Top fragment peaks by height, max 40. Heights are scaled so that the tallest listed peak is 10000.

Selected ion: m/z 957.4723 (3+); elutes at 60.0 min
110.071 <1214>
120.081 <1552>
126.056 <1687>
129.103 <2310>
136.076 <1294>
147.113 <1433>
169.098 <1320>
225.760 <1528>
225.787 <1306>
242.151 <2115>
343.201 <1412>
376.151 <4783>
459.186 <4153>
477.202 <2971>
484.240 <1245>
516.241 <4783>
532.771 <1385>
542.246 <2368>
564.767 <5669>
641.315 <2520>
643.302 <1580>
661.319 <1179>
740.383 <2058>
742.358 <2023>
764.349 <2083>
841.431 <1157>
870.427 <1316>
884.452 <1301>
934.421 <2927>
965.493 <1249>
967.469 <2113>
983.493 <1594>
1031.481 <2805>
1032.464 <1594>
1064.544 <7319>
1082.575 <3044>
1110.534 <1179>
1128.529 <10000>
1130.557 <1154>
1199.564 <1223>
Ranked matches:
1. IQTPTDEVVVPYDTLAPPPEDLDAM[Oxidation]K: 90%
Modified residues: oxidation on M25; Chemical formula: C127H200N28O45S; Precursor error: +0.3 ppm; Explained intensity: 64%; Precursor neutral mass: 2869.395 Da; Order not fixed by the main ion series: I1-Q2, P4-V10, P11-L15, P19-M25
Annotation:
110.071 <1214> [?]
120.081 <1552> [?]
126.056 <1687> [?]
129.103 <2310> [y1-H2O]
136.076 <1294> [imm. Y]
147.113 <1433> [y1]
169.098 <1320> [AP internal]
225.760 <1528> [?]
225.787 <1306> [?]
242.151 <2115> [b2]
343.201 <1412> [b3]
376.151 <4783> [PYD internal]
459.186 <4153> [?]
477.202 <2971> [PYDT internal]
484.240 <1245> [y9-CH4SO^2]
516.241 <4783> [y9^2]
532.771 <1385> [y10-CH4SO^2]
542.246 <2368> [PTDEV internal]
564.767 <5669> [y10^2]
641.315 <2520> [PTDEVV internal]
643.302 <1580> [?]
661.319 <1179> [PYDTLA internal]
740.383 <2058> [?]
742.358 <2023> [?]
764.349 <2083> [?]
841.431 <1157> [?]
870.427 <1316> [y8-CH4SO]
884.452 <1301> [?]
934.421 <2927> [y8]
965.493 <1249> [b9-H2O]
967.469 <2113> [y9-CH4SO]
983.493 <1594> [?]
1031.481 <2805> [y9]
1032.464 <1594> [?]
1064.544 <7319> [?]
1082.575 <3044> [b10]
1110.534 <1179> [?]
1128.529 <10000> [y10]
1130.557 <1154> [?]
1199.564 <1223> [y11]

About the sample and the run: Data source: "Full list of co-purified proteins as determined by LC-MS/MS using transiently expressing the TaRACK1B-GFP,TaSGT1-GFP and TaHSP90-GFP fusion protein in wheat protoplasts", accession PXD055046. Biological source: Triticum aestivum. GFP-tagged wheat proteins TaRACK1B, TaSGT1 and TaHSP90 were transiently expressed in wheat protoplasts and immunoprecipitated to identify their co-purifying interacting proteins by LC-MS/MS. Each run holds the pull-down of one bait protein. Sample conditions: material: protoplasts; genotype: transient expression of TaSGT1-GFP; treatment: bait TaSGT1-GFP; time: 16 h after transfection; extract: immunoprecipitation eluate. Digestion protease: trypsin. For these spectra the fragmentation method was HCD.